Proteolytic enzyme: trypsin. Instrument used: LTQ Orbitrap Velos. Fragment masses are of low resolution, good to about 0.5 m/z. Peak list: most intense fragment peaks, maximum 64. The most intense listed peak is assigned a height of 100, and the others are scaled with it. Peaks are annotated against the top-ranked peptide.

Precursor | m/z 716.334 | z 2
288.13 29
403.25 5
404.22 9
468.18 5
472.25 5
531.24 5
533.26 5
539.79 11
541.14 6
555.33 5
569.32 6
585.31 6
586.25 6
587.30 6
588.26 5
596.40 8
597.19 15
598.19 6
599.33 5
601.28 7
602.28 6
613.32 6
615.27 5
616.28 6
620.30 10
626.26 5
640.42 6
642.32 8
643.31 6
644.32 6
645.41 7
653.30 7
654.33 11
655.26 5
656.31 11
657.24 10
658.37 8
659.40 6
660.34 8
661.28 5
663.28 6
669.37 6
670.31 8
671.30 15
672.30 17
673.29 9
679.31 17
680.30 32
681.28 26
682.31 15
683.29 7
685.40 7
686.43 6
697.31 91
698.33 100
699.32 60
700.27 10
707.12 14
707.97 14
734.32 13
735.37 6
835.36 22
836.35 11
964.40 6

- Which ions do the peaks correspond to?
  404.22: y3 +TKR
533.26: y4 +E
620.30: y5 +S
734.32: y6 +N
835.36: y7 +T
964.40: y8 +E
539.79: y9^2+ +N
596.40: y10^2+ +L
468.18: b4
597.19: b5 +E
698.33: b6 +T
680.30: b6-H2O
670.31: a6
707.12: precursor-H2O^2+
598.19: b5 iso1
735.37: y6 iso1
836.35: y7 iso1

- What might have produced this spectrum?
  (pyro)-QELNETNSETKR, 99%

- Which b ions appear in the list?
  b4, b5 and b6.

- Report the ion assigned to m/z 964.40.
  That peak, m/z 964.40, is y8: the last 8 residues (ETNSETKR), charge 1+.